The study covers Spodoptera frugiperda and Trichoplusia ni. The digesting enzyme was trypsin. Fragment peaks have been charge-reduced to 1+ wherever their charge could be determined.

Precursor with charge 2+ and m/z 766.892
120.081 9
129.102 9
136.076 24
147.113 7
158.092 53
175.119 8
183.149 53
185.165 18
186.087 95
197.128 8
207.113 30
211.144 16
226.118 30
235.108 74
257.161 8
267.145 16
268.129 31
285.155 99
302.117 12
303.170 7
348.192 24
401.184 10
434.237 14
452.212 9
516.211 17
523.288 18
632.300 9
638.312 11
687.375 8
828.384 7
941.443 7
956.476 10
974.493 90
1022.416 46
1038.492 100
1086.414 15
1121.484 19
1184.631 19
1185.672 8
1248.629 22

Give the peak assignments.
147.113 → y1 +K
523.288 → y4 +TFQ
638.312 → y5 +D
941.443 → y8 +GM(+15.99)V
1038.492 → y9 +P
1248.629 → y11 +PI
186.087 → b2 +NA
285.155 → b3 +V
129.102 → y1-H2O
974.493 → y9-CH4SO
1184.631 → y11-CH4SO
267.145 → b3-H2O
268.129 → b3-NH3
158.092 → a2
257.161 → a3
183.149 → internal PI-CO
197.128 → internal VP
211.144 → internal PI
302.117 → internal PGM(+15.99)
401.184 → internal PGM(+15.99)V
516.211 → internal PGM(+15.99)VD
120.081 → immonium F

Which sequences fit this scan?
NAVPIPGM(+15.99)VDTFQK
Probability: 99%

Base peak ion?
Identity of m/z 1038.492: y9 - the last 9 residues (PGMVDTFQK), charge 1+.

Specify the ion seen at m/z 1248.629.
m/z 1248.629: y11, the last 11 residues (PIPGMVDTFQK), charge 1+.

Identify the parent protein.
ATP synthase subunit d, mitochondrial (LOC118272318, A0A2H1W3Y3, Spodoptera frugiperda), residues 58 to 71.

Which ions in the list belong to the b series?
b2 and b3.